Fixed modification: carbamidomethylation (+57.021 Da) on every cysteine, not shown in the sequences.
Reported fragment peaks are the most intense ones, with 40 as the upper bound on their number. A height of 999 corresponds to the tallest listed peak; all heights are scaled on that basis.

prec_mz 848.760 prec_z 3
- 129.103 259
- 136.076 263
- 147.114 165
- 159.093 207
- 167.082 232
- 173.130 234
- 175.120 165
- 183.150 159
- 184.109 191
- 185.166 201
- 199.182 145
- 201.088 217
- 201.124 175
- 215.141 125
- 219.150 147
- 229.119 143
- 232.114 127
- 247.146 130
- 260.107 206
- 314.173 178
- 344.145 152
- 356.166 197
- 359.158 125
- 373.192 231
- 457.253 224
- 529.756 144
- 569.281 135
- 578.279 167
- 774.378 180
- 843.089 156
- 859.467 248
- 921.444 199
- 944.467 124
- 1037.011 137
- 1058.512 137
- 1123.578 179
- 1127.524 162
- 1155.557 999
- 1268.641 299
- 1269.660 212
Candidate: QMLVNAFTEQ(+0.98)ILPHFSTEGPQR
P(correct): 0.80
Alternative assignments: QMLVN(+0.98)AFTEQILPHFSTEGPQR, probability 0.10
Organism: Homo sapiens
What each peak is for the first candidate: 1155.56 = y10 | 1268.64 = y11 | 373.19 = b3 | 457.25 = y4 | 260.11 = b2 | 921.44 = y8 | 356.17 = b3-NH3 | 774.38 = y7 | 578.28 = y10²⁺ | 175.12 = y1 | 843.09 = prec-NH3³⁺ | 529.76 = y9²⁺ | 1037.01 = y18²⁺ | 1058.51 = y9 | 569.28 = b5-NH3 | 232.11 = a2 | 944.47 = y16²⁺

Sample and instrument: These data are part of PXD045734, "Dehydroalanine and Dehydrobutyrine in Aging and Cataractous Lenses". The biological material was derived from Homo sapiens. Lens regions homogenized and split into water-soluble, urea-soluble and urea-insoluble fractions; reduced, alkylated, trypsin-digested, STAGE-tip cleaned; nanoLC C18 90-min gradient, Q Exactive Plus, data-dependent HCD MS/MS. Recorded for this sample: material: lens fiber cells; extract: urea-insoluble fraction; lens region: inner nucleus. The protease here was trypsin. Fragmentation: HCD.